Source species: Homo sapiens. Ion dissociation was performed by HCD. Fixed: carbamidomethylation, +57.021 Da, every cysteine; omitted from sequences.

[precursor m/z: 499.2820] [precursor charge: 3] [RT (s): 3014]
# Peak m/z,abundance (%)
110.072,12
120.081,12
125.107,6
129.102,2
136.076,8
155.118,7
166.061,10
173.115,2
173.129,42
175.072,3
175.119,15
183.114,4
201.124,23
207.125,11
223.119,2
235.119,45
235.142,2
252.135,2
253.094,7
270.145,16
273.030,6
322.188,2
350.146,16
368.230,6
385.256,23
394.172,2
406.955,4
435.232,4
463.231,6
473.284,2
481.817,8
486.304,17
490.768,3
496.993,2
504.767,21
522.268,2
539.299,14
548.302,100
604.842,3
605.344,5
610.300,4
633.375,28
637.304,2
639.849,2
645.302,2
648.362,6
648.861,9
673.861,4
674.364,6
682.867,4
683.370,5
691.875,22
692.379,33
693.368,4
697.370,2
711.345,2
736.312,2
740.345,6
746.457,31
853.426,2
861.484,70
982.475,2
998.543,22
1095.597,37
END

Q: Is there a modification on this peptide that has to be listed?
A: No modifications to list.

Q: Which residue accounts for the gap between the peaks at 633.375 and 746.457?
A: Delta = 113.082; match: leucine or isoleucine (L/I) (residue mass 113.084).

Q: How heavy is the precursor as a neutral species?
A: With 1.00728 as the proton mass, (m/z − 1.00728) × 3 = 1494.824 Da.

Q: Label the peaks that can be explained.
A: 175.12: y1 | 385.26: y3 | 486.30: y4 | 633.38: y5 | 746.46: y6 | 861.48: y7 | 998.54: y8 | 1095.60: y9 | 548.30: y9^2+ | 604.84: y10^2+ | 648.36: y11^2+ | 691.88: y12^2+ | 201.12: b2 | 368.23: y3-NH3 | 235.14: y4-NH3^2+ | 490.77: y8-H2O^2+ | 539.30: y9-H2O^2+ | 639.85: y11-NH3^2+ | 682.87: y12-H2O^2+ | 683.37: y12-NH3^2+ | 183.11: b2-H2O | 270.15: b3-H2O | 173.13: a2 | 175.07: int(SS) | 207.13: int(PH-CO) | 235.12: int(PH) | 253.09: int(HD) | 350.15: int(PHD) | 435.23: int(SLPH) | 463.23: int(LPHD) | 610.30: int(PHDLF) | 711.35: int(PHDLFT) | 110.07: imm. H | 120.08: imm. F | 605.34: y10^2+ 13C | 648.86: y11^2+ 13C | 692.38: y12^2+ 13C

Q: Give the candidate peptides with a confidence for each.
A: LSSLPHDLFTPLR
ID confidence: confident